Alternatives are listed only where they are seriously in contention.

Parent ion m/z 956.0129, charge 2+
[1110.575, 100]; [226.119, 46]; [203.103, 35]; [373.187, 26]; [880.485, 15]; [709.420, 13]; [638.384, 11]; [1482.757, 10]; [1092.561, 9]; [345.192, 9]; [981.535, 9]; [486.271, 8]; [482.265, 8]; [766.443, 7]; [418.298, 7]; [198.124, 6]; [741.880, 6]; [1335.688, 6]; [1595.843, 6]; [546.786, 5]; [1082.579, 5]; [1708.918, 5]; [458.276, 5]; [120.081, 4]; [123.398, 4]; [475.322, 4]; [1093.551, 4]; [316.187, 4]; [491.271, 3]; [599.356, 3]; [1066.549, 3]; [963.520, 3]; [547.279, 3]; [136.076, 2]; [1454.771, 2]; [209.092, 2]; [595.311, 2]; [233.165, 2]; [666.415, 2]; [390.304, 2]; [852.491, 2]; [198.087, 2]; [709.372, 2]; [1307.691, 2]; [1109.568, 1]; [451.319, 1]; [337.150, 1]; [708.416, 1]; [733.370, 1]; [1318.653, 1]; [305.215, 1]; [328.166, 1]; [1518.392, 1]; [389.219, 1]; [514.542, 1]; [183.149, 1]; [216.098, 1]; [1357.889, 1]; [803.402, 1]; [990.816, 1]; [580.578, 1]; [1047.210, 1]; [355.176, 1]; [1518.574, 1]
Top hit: [TMTpro]-LGYAGNTEPQFIIPS (confidence 0.99)
Molecular formula: C82[13C]7H136N18[15N]2O26 | Calculated mass: 1910.0110 Da | Precursor error: +0.1 ppm | Explained intensity: 82% | Backbone bonds with an ion: 12 of 14 | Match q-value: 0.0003 | Observed mass: 1910.011 Da | Specificity: one end was not made by the enzyme | Order not fixed by the main ion series: P9-Q10, P14-S15
Peak assignments:
[1110.575, 100] <b8+>; [226.119, 46] <int. PQ>; [203.103, 35] <y2+>; [373.187, 26] <int. PQF>; [880.485, 15] <b6+>; [709.420, 13] <b4+>; [638.384, 11] <b3+>; [1482.757, 10] <b11+>; [1092.561, 9] <b8-H2O+>; [345.192, 9] <unassigned>; [981.535, 9] <b7+>; [486.271, 8] <int. PQFI>; [482.265, 8] <unassigned>; [766.443, 7] <b5+>; [418.298, 7] <b1+>; [198.124, 6] <int. PQ-CO>; [741.880, 6] <unassigned>; [1335.688, 6] <b10+>; [1595.843, 6] <b12+>; [546.786, 5] <unassigned>; [1082.579, 5] <a8+>; [1708.918, 5] <b13+>; [458.276, 5] <unassigned>; [120.081, 4] <imm. F>; [123.398, 4] <unassigned>; [475.322, 4] <b2+>; [1093.551, 4] <b8-NH3+>; [316.187, 4] <y3+>; [491.271, 3] <unassigned>; [599.356, 3] <int. PQFII>; [1066.549, 3] <unassigned>; [963.520, 3] <b7-H2O+>; [547.279, 3] <unassigned>; [136.076, 2] <imm. Y>; [1454.771, 2] <unassigned>; [209.092, 2] <unassigned>; [595.311, 2] <unassigned>; [233.165, 2] <unassigned>; [666.415, 2] <unassigned>; [390.304, 2] <a1+>; [852.491, 2] <a6+>; [198.087, 2] <int. NT-H2O>; [709.372, 2] <unassigned>; [1307.691, 2] <a10+>; [1109.568, 1] <unassigned>; [451.319, 1] <unassigned>; [337.150, 1] <unassigned>; [708.416, 1] <unassigned>; [733.370, 1] <unassigned>; [1318.653, 1] <b10-NH3+>; [305.215, 1] <whole tag>; [328.166, 1] <unassigned>; [1518.392, 1] <unassigned>; [389.219, 1] <int. QFI>; [514.542, 1] <unassigned>; [183.149, 1] <unassigned>; [216.098, 1] <int. NT>; [1357.889, 1] <unassigned>; [803.402, 1] <unassigned>; [990.816, 1] <unassigned>; [580.578, 1] <unassigned>; [1047.210, 1] <unassigned>; [355.176, 1] <unassigned>; [1518.574, 1] <unassigned>

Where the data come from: The sample is from Mus musculus. The digesting enzyme was trypsin. Fragmentation | HCD.